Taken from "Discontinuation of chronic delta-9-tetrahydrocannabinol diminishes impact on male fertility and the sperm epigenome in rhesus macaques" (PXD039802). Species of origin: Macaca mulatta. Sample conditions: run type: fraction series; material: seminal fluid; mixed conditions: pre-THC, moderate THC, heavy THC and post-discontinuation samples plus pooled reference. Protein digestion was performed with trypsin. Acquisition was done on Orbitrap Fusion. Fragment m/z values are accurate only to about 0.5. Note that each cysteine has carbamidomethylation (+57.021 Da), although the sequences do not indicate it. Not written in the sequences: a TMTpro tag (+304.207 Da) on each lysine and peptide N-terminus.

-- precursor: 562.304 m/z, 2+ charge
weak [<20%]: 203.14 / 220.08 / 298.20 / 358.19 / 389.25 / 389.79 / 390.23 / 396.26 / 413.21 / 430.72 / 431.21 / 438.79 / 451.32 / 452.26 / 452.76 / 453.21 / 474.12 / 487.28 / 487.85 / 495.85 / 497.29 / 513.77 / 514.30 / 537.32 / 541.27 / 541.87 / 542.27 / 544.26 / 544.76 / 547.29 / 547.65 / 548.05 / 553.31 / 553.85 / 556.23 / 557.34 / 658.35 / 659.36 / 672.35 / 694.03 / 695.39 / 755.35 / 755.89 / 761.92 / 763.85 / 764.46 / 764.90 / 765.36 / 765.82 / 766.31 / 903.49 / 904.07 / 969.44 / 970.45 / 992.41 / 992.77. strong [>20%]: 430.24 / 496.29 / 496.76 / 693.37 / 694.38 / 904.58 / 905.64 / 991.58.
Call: M[Oxidation]IEPISN [95%]
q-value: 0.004 | Measured neutral mass: 1122.593 Da
Assigned peaks: 220.08: y2, 430.24: y4, 452.26: b1, 694.38: b3, 904.58: b5, 991.58: b6, 203.14: y2-NH3, 541.27: y5-H2O, 547.29: b2-H2O, 553.31: precursor-H2O++, 695.39: b3 M+1, 905.64: b5 M+1, 992.41: b6 M+1